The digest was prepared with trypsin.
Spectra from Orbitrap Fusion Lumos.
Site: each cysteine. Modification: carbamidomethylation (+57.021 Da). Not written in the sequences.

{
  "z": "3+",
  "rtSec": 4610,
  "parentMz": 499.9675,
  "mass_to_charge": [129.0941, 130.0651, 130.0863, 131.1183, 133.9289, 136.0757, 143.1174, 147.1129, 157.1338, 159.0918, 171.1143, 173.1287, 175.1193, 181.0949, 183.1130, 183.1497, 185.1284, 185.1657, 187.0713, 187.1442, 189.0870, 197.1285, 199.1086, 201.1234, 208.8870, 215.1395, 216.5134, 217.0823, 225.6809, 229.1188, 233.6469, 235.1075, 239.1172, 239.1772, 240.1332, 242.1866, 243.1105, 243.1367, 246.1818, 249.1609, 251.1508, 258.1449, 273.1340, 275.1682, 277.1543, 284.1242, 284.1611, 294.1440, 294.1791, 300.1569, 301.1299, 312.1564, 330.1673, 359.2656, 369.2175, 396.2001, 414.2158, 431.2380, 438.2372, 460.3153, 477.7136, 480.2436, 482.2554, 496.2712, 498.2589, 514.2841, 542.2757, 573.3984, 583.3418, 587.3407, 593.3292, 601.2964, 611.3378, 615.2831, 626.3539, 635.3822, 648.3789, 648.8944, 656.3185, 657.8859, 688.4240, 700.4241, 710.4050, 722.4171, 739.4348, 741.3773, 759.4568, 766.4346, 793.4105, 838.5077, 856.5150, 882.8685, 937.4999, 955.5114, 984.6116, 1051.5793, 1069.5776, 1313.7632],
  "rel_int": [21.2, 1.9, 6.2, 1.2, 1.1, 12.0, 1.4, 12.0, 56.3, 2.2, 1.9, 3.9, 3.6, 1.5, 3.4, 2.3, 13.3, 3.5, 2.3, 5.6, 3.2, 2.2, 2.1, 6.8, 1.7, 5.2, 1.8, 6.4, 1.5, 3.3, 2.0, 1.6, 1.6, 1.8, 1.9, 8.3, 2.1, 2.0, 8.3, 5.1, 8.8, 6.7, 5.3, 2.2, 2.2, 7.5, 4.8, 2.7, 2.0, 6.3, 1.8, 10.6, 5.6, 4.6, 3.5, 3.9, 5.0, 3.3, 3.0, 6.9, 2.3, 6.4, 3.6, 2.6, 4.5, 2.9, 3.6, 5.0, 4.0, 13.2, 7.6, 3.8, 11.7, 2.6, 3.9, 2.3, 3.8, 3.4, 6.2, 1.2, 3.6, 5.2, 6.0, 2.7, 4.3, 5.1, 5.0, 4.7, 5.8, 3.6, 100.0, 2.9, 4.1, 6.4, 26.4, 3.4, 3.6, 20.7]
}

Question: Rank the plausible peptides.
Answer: ALDTLKPADITLVK
Match probability: 99%

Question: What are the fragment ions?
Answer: 147.1129 (y1), 246.1818 (y2), 359.2656 (y3), 460.3153 (y4), 573.3984 (y5), 688.4240 (y6), 759.4568 (y7), 856.5150 (y8), 984.6116 (y9), 1313.7632 (y12), 185.1284 (b2), 300.1569 (b3), 514.2841 (b5), 739.4348 (b7), 130.0863 (y1-NH3), 838.5077 (y8-H2O), 648.3789 (y12-H2O++), 496.2712 (b5-H2O), 722.4171 (b7-NH3), 157.1338 (a2), 187.0713 (int(AD)), 187.1442 (int(TL-CO)), 189.0870 (int(DT-CO)), 197.1285 (int(TL-H2O)), 201.1234 (int(LD-CO)), 215.1395 (int(TL)), 217.0823 (int(DT)), 229.1188 (int(LD)), 242.1866 (int(LK)), 284.1242 (int(PAD)), 312.1564 (int(LDT-H2O)), 330.1673 (int(LDT)), 498.2589 (int(PADIT)), 611.3378 (int(PADITL))

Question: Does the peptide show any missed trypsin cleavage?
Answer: None present.